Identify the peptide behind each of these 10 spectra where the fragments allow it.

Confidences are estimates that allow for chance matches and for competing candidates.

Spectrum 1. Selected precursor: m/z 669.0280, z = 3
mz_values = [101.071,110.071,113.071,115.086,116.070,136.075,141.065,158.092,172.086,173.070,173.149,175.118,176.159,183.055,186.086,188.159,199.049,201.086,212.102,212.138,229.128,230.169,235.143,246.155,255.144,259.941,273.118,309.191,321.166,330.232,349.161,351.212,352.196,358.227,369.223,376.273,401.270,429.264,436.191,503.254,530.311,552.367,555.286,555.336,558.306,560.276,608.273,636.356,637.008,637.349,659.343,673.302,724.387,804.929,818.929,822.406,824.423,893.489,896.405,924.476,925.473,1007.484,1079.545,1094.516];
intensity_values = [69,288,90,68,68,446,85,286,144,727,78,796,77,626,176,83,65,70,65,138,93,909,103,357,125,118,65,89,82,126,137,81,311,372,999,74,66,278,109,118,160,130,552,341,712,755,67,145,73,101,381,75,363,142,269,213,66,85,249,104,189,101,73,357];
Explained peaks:
175.118 y1 +R
369.223 y3 +PP
555.286 y5 +GE
896.405 y8 +PED
724.387 y11 2+ +PPK[TMT6plex]
824.423 y13 2+ +AE
358.227 b1 +[TMT6plex]-Q
429.264 b2 +A
558.306 b3 +E
555.336 b6 2+ +PPK[TMT6plex]
818.929 b11 2+
158.092 y1-NH3
255.144 y2-NH3
351.212 y3-H2O
352.196 y3-NH3
637.349 b4-H2O
330.232 a1
401.270 a2
530.311 a3
201.086 int. AE
552.367 int. PPK[TMT6plex]
893.489 int. PPK[TMT6plex]PED
101.071 Q immonium
230.169 whole tag
Top hit: [TMT6plex]-QAEPPK[TMT6plex]PEDGEPPR, 99%
Mods: a TMT 6/10/11-plex tag on the N-terminus and a TMT 6/10/11-plex tag on K6
Precursor mass error: -3.0 ppm
Taxon: Mus musculus
Stretches of unproven order: P4-K6, P7-D9, G10-E11

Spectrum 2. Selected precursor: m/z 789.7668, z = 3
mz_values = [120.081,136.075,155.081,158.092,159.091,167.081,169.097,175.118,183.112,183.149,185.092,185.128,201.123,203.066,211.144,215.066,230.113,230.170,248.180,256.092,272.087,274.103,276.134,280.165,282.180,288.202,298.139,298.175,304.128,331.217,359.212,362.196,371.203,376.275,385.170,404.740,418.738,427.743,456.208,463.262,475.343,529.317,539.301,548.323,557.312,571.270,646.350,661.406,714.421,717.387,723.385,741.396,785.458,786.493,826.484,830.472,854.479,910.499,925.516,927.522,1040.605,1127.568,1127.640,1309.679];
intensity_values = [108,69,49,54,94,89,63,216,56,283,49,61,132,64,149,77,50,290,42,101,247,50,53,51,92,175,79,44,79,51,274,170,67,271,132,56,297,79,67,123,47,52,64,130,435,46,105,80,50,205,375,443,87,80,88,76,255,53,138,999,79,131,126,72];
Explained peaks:
175.118 y1 +R
288.202 y2 +L
646.350 y5 +TQE
717.387 y6 +A
830.472 y7 +I
927.522 y8 +P
1040.605 y9 +L
1127.640 y10 +S
359.212 b1 +[TMT6plex]-E
557.312 b3 +PT
741.396 b5 +PS
854.479 b6 +I
925.516 b7 +A
1127.568 b9 +SD
158.092 y1-NH3
910.499 y8-NH3
539.301 b3-H2O
723.385 b5-H2O
1309.679 b11-H2O
331.217 a1
529.317 a3
826.484 a6
167.081 int. PS-H2O
183.112 int. SI-H2O
183.149 int. LP-CO
185.092 int. PS
185.128 int. IA
201.123 int. SI
203.066 int. SD
211.144 int. LP
230.113 int. TQ
256.092 int. ASD-H2O
274.103 int. ASD
280.165 int. PSI-H2O
282.180 int. PIA
298.175 int. PSI
571.270 int. PSIASD
230.170 whole tag
Top hit: [TMT6plex]-EPTPSIASDISLPIATQELR, 99%
Mods: a TMT 6/10/11-plex tag on the N-terminus
Precursor mass error: -4.7 ppm
Taxon: Mus musculus
Stretches of unproven order: P2-T3, P4-S5, S8-D9, T16-E18

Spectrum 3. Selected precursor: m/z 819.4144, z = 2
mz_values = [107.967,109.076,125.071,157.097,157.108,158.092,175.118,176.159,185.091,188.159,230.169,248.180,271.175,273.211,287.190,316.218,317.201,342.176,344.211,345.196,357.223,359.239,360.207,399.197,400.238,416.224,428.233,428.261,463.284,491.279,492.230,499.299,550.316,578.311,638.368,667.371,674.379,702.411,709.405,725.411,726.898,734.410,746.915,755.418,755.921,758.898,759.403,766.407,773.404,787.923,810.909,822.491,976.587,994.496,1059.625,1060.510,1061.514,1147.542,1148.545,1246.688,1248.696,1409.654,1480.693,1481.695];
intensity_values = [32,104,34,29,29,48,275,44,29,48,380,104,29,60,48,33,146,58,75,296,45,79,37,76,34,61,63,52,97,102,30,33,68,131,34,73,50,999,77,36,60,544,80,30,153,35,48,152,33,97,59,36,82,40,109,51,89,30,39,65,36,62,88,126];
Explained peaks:
175.118 y1 +R
416.224 y4 +GPS
1060.510 y10
1147.542 y11 +S
287.190 b1 +[TMT6plex]-G
344.211 b2 +G
491.279 b3 +F
578.311 b4 +S
157.108 y1-H2O
158.092 y1-NH3
342.176 y3-NH3
399.197 y4-NH3
316.218 a2
463.284 a3
550.316 a4
230.169 whole tag
1148.545 y11 M+1
Top hit: [TMT6plex]-GGFSPFGNTQGPSR, 90%
Mods: a TMT 6/10/11-plex tag on the N-terminus
Precursor mass error: -1.1 ppm
Taxon: Mus musculus
Stretches of unproven order: P5-Q10, G11-S13

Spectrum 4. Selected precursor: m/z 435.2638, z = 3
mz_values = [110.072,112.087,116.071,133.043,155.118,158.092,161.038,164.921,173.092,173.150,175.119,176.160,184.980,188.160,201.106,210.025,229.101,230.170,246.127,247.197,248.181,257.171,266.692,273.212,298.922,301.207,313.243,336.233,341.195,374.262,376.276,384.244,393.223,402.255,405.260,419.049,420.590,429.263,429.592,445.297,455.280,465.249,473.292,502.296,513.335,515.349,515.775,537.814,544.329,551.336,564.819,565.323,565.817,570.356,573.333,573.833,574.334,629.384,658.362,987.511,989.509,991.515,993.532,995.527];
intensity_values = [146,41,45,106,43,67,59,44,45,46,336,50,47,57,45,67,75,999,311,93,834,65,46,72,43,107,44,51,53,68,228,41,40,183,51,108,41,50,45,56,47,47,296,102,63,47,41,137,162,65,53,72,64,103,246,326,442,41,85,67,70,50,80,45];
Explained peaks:
175.119 y1 +R
266.692 y2 2+ +K[TMT6plex]
502.296 y7 2+
301.207 b1 +[TMT6plex]-A
402.255 b2 +T
473.292 b3 +A
544.329 b4 +A
158.092 y1-NH3
515.349 y2-NH3
384.244 b2-H2O
455.280 b3-H2O
273.212 a1
374.262 a2
445.297 a3
429.263 parent-H2O 3+
429.592 parent-NH3 3+
112.087 R-NH3 immonium
230.170 whole tag
Top hit: [TMT6plex]-ATAANNK[TMT6plex]R, 99%
Mods: a TMT 6/10/11-plex tag on the N-terminus and a TMT 6/10/11-plex tag on K7
Precursor mass error: -6.0 ppm
Taxon: Mus musculus
Stretches of unproven order: none

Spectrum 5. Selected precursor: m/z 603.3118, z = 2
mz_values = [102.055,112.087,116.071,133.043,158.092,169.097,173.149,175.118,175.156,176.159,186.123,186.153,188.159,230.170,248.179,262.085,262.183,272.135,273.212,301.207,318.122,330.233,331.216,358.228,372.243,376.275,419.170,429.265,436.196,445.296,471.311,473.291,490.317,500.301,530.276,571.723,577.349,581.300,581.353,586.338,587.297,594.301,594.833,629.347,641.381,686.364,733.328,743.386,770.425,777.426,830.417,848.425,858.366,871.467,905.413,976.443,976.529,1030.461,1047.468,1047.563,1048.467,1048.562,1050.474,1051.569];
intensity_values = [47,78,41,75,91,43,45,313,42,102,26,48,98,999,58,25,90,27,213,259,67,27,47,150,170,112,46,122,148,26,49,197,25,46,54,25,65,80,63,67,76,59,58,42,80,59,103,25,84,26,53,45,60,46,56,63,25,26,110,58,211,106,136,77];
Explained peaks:
175.118 y1 +R
436.196 y3 +TC[Carbamidomethyl]
733.328 y6 +PAE
905.413 y8 +AT
301.207 b1 +[TMT6plex]-A
372.243 b2 +A
473.291 b3 +T
641.381 b5 +PA
770.425 b6 +E
871.467 b7 +T
158.092 y1-NH3
318.122 y2-NH3
419.170 y3-NH3
273.212 a1
445.296 a3
594.301 parent-H2O 2+
102.055 E immonium
112.087 R-NH3 immonium
133.043 C(cam) immonium
230.170 whole tag
Top hit: [TMT6plex]-AATPAETC[Carbamidomethyl]R, 99%
Mods: a TMT 6/10/11-plex tag on the N-terminus and carbamidomethylation on C8
Precursor mass error: +1.4 ppm
Taxon: Mus musculus
Stretches of unproven order: P4-A5

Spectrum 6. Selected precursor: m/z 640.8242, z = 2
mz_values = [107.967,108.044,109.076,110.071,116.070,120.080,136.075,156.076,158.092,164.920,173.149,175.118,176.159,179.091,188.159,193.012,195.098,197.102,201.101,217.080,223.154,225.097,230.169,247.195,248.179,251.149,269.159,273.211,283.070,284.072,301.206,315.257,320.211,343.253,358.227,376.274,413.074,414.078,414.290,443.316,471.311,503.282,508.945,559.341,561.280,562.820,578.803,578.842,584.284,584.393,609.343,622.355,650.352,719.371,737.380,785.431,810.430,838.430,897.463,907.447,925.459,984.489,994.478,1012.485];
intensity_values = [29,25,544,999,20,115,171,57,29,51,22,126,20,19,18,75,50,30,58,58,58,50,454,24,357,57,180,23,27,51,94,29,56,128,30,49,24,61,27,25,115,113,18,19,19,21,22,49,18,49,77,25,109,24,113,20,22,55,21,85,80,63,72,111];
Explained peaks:
269.159 y2 +HL
343.253 b1 +[TMT6plex]-L
503.282 b2 +C[Carbamidomethyl]
650.352 b3 +F
737.380 b4 +S
838.430 b5 +T
925.459 b6 +S
1012.485 b7 +S
251.149 y2-H2O
719.371 b4-H2O
907.447 b6-H2O
994.478 b7-H2O
315.257 a1
622.355 a3
810.430 a5
897.463 a6
110.071 H immonium
120.080 F immonium
230.169 whole tag
Top hit: [TMT6plex]-LC[Carbamidomethyl]FSTSSHL, 99%
Mods: a TMT 6/10/11-plex tag on the N-terminus and carbamidomethylation on C2
Precursor mass error: -7.4 ppm
Taxon: Mus musculus
Stretches of unproven order: H8-L9

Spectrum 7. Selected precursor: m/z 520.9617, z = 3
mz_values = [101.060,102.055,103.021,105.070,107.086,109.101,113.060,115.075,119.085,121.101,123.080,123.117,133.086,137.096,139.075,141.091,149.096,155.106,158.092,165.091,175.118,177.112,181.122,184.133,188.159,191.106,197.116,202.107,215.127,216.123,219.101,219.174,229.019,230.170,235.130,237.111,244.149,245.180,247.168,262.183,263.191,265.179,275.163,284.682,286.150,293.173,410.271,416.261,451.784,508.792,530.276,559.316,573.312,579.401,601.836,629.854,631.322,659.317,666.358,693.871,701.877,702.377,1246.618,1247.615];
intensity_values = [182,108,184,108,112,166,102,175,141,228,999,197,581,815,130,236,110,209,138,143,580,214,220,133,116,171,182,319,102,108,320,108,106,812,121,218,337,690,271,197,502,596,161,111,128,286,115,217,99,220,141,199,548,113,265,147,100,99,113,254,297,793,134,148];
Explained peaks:
175.118 y1 +R
416.261 y3 +IQ
451.784 y5 2+ +K[TMT6plex]E
601.836 y8 2+ +GNE
530.276 b3 +[TMT6plex]-EGN
659.317 b4 +E
508.792 b5 2+ +K[TMT6plex]
573.312 b6 2+ +E
629.854 b7 2+ +I
158.092 y1-NH3
286.150 y2-NH3
631.322 a4
102.055 E immonium
230.170 whole tag
Top hit: [TMT6plex]-EGNEK[TMT6plex]EIQR, 99%
Mods: a TMT 6/10/11-plex tag on the N-terminus and a TMT 6/10/11-plex tag on K5
Precursor mass error: -2.6 ppm
Taxon: Mus musculus
Stretches of unproven order: G2-N3

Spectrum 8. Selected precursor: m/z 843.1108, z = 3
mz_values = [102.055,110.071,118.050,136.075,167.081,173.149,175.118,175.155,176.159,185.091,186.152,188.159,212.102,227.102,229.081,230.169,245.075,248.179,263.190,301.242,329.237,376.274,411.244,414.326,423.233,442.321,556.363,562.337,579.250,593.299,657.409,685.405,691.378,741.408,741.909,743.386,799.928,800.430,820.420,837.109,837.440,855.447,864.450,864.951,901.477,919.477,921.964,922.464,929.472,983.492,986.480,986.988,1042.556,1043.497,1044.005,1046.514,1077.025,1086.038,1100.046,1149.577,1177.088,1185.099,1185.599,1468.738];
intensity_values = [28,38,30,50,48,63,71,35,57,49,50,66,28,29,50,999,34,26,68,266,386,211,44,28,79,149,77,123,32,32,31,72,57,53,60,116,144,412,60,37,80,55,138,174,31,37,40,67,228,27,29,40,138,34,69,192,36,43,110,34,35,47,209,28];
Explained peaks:
376.274 y1 +K[TMT6plex]
562.337 y3 +GE
691.378 y4 +E
820.420 y5 +E
1046.514 y7 +PE
743.386 y11 2+
799.928 y12 2+ +L
864.450 y13 2+ +E
921.964 y14 2+ +D
986.480 y15 2+ +E
1043.497 y16 2+ +N
1100.046 y17 2+ +L
329.237 b1 +[TMT6plex]-V
442.321 b2 +L
556.363 b3 +N
685.405 b4 +E
800.430 b5 +D
929.472 b6 +E
1042.556 b7 +L
741.408 b11 2+
983.492 b15 2+
1185.599 y8-NH3
593.299 y8-NH3 2+
1468.738 y11-NH3
855.447 y13-H2O 2+
301.242 a1
414.326 a2
657.409 a4
901.477 a6
837.109 parent-H2O 3+
837.440 parent-NH3 3+
167.081 int. PS-H2O
185.091 int. PS
227.102 int. PE
245.075 int. ED
102.055 E immonium
230.169 whole tag
741.909 b11 2+ M+1
864.951 y13 2+ M+1
922.464 y14 2+ M+1
986.988 y15 2+ M+1
1044.005 y16 2+ M+1
Top hit: [TMT6plex]-VLNEDELPSVRPEEEGEK[TMT6plex], 99%
Mods: a TMT 6/10/11-plex tag on the N-terminus and a TMT 6/10/11-plex tag on K18
Precursor mass error: -4.5 ppm
Taxon: Mus musculus
Stretches of unproven order: P8-R11, P12-E13, G16-E17

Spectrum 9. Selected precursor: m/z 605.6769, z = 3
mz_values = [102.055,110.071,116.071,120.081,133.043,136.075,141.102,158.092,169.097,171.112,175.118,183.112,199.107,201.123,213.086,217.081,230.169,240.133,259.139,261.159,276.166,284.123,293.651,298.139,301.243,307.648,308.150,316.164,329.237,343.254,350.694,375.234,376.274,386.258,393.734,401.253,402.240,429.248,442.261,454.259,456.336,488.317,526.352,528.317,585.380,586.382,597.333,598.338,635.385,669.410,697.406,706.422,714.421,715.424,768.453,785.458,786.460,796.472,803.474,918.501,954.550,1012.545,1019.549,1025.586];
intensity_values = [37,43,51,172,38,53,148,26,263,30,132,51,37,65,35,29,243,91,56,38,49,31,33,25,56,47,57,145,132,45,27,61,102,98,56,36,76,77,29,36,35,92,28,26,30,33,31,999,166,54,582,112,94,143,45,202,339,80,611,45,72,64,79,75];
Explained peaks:
175.118 y1 +R
276.166 y2 +T
375.234 y3 +V
488.317 y4 +L
635.385 y5 +F
706.422 y6 +A
803.474 y7 +P
402.240 y7 2+
918.501 y8 +D
1019.549 y9 +T
329.237 b1 +[TMT6plex]-V
386.258 b2 +G
598.338 b4 +PD
697.406 b5 +V
796.472 b6 +V
1012.545 b8 +TD
158.092 y1-NH3
259.139 y2-NH3
785.458 y7-H2O
301.243 a1
669.410 a5
141.102 int. PA-CO
169.097 int. PA
183.112 int. VT-H2O
201.123 int. VT
213.086 int. PD
217.081 int. TD
261.159 int. FL
284.123 int. DPA
316.164 int. PAF
429.248 int. PAFL
528.317 int. PAFLV
120.081 F immonium
230.169 whole tag
Top hit: [TMT6plex]-VGPDVVTDPAFLVTR, 99%
Mods: a TMT 6/10/11-plex tag on the N-terminus
Precursor mass error: -2.9 ppm
Taxon: Mus musculus
Stretches of unproven order: P3-D4

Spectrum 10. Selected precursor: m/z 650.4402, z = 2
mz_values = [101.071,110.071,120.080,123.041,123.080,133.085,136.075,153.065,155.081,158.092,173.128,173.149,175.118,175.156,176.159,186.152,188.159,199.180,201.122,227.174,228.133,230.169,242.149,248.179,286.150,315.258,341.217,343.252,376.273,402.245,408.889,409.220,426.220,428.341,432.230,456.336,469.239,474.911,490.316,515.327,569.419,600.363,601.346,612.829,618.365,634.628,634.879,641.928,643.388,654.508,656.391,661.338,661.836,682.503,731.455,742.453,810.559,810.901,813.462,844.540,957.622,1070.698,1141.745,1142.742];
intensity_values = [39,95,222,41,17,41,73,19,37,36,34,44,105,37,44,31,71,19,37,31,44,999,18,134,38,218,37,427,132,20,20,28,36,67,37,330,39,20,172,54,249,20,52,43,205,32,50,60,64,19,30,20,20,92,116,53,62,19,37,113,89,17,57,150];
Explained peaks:
376.273 y1 +K[TMT6plex]
490.316 y2 +N
731.455 y4 +LQ
844.540 y5 +I
957.622 y6 +L
343.252 b1 +[TMT6plex]-I
456.336 b2 +L
569.419 b3 +I
682.503 b4 +L
810.559 b5 +Q
600.363 y3-H2O
601.346 y3-NH3
315.258 a1
428.341 a2
654.508 a4
641.928 parent-NH3 2+
199.180 int. LI-CO
227.174 int. LI
242.149 int. LQ
101.071 Q immonium
230.169 whole tag
Top hit: [TMT6plex]-ILILQNK[TMT6plex], 70%; or [TMT6plex]-LILLQNK[TMT6plex], 25%
Mass alone cannot separate the I and L versions.

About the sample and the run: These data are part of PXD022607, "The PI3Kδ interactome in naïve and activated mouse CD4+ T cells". Organism: Mus musculus. Sample conditions: material: CD4+ T cell blasts; extract: streptavidin affinity purification; mixed: p110δ-AviTag vs control pull-down, unstimulated vs TCR-stimulated. Protease for the digest: trypsin. Data were collected with HCD fragmentation on Q Exactive Plus.